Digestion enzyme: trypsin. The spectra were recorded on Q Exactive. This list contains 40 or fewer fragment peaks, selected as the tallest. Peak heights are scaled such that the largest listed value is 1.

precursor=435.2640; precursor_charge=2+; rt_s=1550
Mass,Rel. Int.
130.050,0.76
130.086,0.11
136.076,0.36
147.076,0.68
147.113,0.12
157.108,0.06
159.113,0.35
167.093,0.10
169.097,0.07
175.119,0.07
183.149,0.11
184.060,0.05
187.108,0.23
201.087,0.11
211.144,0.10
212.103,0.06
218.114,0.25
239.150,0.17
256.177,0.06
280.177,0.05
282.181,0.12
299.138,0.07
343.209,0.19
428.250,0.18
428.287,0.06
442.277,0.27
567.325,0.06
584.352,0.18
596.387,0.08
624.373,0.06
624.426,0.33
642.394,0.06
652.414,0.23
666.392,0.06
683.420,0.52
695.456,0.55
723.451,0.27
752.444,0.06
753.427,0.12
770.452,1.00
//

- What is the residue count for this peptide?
  8 residues.

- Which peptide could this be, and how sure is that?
  VSVRPLAQ, 99%

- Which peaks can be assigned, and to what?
  y1-17 = 130.050 | y1 = 147.076 | a2 = 159.113 | b2-18 = 169.097 | internal PL-28 = 183.149 | b2 = 187.108 | y2-17 = 201.087 | internal PL = 211.144 | y2 = 218.114 | internal VR = 256.177 | internal PLA = 282.181 | internal SVR = 343.209 | y4 = 428.250 | b4 = 442.277 | y5-17 = 567.325 | y5 = 584.352 | b6 = 652.414 | y6-17 = 666.392 | y6 = 683.420 | a7 = 695.456 | b7 = 723.451 | y7-18 = 752.444 | y7-17 = 753.427 | y7 = 770.452

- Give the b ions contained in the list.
  b2, b4, b6 and b7.

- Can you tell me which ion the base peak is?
  The signal at m/z 770.452 corresponds to y7, namely the last 7 residues (SVRPLAQ), charge 1+.